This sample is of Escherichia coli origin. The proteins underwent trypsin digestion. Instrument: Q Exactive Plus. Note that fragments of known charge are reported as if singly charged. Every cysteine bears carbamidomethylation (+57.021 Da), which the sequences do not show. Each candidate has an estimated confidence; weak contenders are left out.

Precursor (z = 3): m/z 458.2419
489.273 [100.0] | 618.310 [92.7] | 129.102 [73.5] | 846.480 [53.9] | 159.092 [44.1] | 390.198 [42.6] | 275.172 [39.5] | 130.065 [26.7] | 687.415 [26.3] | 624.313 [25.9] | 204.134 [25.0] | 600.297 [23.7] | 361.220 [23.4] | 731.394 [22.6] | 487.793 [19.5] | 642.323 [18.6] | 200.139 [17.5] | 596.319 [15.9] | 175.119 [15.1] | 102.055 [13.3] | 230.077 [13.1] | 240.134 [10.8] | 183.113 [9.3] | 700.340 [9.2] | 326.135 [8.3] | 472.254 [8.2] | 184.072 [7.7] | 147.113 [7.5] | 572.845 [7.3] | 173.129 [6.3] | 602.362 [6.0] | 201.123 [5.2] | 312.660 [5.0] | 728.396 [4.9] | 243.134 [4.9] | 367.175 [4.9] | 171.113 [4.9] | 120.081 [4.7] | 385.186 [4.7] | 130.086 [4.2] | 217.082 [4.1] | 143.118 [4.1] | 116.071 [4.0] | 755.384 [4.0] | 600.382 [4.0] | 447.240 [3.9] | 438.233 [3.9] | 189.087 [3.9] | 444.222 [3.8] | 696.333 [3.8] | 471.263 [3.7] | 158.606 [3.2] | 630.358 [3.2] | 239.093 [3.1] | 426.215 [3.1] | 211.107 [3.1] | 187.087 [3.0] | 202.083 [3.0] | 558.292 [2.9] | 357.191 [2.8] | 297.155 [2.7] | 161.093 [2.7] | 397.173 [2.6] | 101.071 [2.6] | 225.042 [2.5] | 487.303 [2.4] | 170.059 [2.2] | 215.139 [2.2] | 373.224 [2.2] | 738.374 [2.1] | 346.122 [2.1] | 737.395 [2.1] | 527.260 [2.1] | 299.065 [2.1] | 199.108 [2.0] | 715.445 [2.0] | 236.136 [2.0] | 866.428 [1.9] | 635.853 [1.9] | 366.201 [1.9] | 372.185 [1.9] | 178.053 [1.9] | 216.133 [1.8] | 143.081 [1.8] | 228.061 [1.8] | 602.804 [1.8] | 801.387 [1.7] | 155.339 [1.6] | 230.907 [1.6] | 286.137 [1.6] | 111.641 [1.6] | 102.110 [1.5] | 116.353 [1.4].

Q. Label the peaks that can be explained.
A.
- 147.11: y1 +K
- 204.13: y2 +G
- 275.17: y3 +A
- 390.20: y4 +D
- 618.31: y6 +EV
- 731.39: y7 +L
- 366.20: y7²⁺
- 558.29: y10²⁺ +PTW
- 642.32: b5
- 129.10: y1-H2O
- 130.09: y1-NH3
- 372.19: y4-H2O
- 187.09: y4-NH3²⁺
- 600.30: y6-H2O
- 240.13: b2-H2O
- 438.23: b4-H2O
- 624.31: b5-H2O
- 312.66: b5-H2O²⁺
- 737.40: b6-H2O
- 102.06: a1
- 171.11: int(PT-CO)
- 199.11: int(PT)
- 215.14: int(LE-CO)
- 243.13: int(LE)
- 367.18: int(PTW-H2O)
- 385.19: int(PTW)
- 159.09: immonium W

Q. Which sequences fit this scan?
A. EKPTWLEVDAGK (prob. 99%)

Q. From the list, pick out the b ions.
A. b5.

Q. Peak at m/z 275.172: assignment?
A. The m/z 275.172 peak is y3, meaning the last 3 residues (AGK), charge 1+.

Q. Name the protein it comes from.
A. Small ribosomal subunit protein uS4 (rpsD, P0A7W0), residues 166 to 177.

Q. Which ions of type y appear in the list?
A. y1, y2, y3, y4, y6, y7 and y10.